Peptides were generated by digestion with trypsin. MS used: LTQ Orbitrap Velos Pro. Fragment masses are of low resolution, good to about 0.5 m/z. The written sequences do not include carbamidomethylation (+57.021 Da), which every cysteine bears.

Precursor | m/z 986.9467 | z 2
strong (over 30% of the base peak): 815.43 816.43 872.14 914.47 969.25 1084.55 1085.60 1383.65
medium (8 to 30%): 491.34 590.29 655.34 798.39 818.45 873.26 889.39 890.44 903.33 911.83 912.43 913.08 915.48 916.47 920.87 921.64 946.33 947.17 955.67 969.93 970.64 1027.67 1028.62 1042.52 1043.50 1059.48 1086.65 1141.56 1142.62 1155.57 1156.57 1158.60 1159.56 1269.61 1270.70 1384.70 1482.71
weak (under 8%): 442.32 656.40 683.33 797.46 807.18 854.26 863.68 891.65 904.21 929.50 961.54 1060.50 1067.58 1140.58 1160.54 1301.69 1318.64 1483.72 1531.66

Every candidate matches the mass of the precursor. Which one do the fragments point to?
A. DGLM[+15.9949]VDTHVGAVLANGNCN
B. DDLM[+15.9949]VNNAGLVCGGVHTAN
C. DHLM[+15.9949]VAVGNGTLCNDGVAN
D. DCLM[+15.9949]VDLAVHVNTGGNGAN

Result: B, DDLM[+15.9949]VNNAGLVCGGVHTAN. Count of matched b and y ions: 2 for A, 22 for B, 5 for C and 6 for D.

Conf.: almost certain, 99%
Fragment ions: {"y4": 442.32, "b4": 491.34, "b5": 590.29, "y7": 655.34, "y7+i": 656.40, "y14-18^2": 683.33, "y8-18": 797.46, "y8-17": 798.39, "y8": 815.43, "y8+i": 816.43, "b7": 818.45, "y17^2": 872.14, "b8": 889.39, "b8+i": 890.44, "y9": 914.47, "y9+i": 915.48, "b9": 946.33, "b9+i": 947.17, "y10": 1027.67, "y10+i": 1028.62, "b10-17": 1042.52, "b10-17+i": 1043.50, "b10": 1059.48, "b10+i": 1060.50, "y11-17": 1067.58, "y11": 1084.55, "y11+i": 1085.60, "b11-18": 1140.58, "b11-17": 1141.56, "b11-17+i": 1142.62, "y12": 1155.57, "y12+i": 1156.57, "b11": 1158.60, "b11+i": 1159.56, "y13": 1269.61, "y13+i": 1270.70, "b12-17": 1301.69, "b12": 1318.64, "y14": 1383.65, "y14+i": 1384.70, "y15": 1482.71, "y15+i": 1483.72, "b15": 1531.66}